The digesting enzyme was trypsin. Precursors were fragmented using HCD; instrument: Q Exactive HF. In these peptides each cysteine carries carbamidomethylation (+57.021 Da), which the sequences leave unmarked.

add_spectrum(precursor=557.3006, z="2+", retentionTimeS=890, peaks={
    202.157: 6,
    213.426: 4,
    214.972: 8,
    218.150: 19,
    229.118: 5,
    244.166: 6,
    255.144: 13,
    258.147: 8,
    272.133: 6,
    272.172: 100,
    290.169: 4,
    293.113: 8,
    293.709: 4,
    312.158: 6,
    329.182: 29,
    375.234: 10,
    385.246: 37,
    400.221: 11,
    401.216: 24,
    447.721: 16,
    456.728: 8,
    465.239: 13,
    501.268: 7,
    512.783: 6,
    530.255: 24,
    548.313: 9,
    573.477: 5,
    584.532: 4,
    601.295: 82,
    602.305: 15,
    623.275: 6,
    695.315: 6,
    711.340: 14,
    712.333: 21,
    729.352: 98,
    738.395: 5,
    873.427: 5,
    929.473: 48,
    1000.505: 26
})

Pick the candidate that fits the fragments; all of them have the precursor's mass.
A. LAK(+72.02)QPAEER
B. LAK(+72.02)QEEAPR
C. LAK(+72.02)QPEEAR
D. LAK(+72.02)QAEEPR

LAK(+72.02)QAEEPR, candidate D.

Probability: 90%
Assigned peaks: 255.14 -> y2-NH3, 272.17 -> y2, 329.18 -> internal K(+72.02)Q, 385.25 -> b3, 400.22 -> internal AK(+72.02)Q, 401.22 -> y3, 456.73 -> y7-NH3++, 465.24 -> y7++, 530.26 -> y4, 601.30 -> y5, 711.34 -> y6-H2O, 712.33 -> y6-NH3, 729.35 -> y6, 929.47 -> y7, 1000.51 -> y8